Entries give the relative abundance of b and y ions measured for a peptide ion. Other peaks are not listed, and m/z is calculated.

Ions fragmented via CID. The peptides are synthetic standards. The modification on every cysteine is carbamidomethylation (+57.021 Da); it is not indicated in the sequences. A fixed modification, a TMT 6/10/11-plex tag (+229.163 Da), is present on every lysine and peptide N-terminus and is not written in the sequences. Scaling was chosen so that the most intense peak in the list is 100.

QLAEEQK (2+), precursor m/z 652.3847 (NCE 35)
358.23:96[b1]  376.28:35[y1]  381.71:3[y4++]  417.23:7[y5++]  471.31:55[b2]  473.77:5[y6++]  504.33:80[y2]  542.35:48[b3]  633.38:63[y3]  671.39:36[b4]
762.42:61[y4]  800.44:48[b5]  833.46:74[y5]  928.49:39[b6]  946.54:100[y6]

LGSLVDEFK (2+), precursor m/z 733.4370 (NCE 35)
343.25:15[b1]  376.28:17[y1]  400.28:8[b2]  487.31:20[b3]  523.34:36[y2]  600.39:26[b4]  652.39:86[y3]  699.46:22[b5]  767.41:31[y4]  814.49:100[b6]
866.48:25[y5]  943.53:25[b7]  979.57:11[y6]  1066.60:8[y7]  1090.60:10[b8]  1123.62:34[y8]

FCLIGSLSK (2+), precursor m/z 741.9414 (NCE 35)
376.28:19[y1]  377.24:20[b1]  463.31:26[y2]  473.81:2[y7++]  537.27:30[b2]  553.83:2[y8++]  576.39:14[y3]  650.35:51[b3]  663.42:23[y4]  720.45:100[y5]
763.44:41[b4]  820.46:13[b5]  833.53:40[y6]  907.49:13[b6]  946.61:16[y7]  1020.57:10[b7]  1106.64:26[y8]  1107.61:26[b8]

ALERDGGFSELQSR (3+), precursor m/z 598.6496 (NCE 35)
175.12:3[y1]  262.15:4[y2]  301.21:7[b1]  350.22:10[b4++]  360.19:6[y6++]  390.21:7[y3]  407.73:41[b5++]  414.29:11[b2]  433.72:1[y7++]  436.25:3[b6++]
464.76:4[b7++]  503.29:41[y4]  538.29:8[b8++]  543.33:25[b3]  581.81:15[b9++]  626.31:30[y11++]  632.34:35[y5]  646.33:100[b10++]  690.83:4[y12++]  702.87:16[b11++]
719.37:34[y6]  747.37:13[y13++]  766.90:52[b12++]  810.41:26[b13++]  814.46:2[b5]  866.44:8[y7]  923.46:5[y8]  980.48:28[y9]  1095.51:7[y10]  1291.65:2[b10]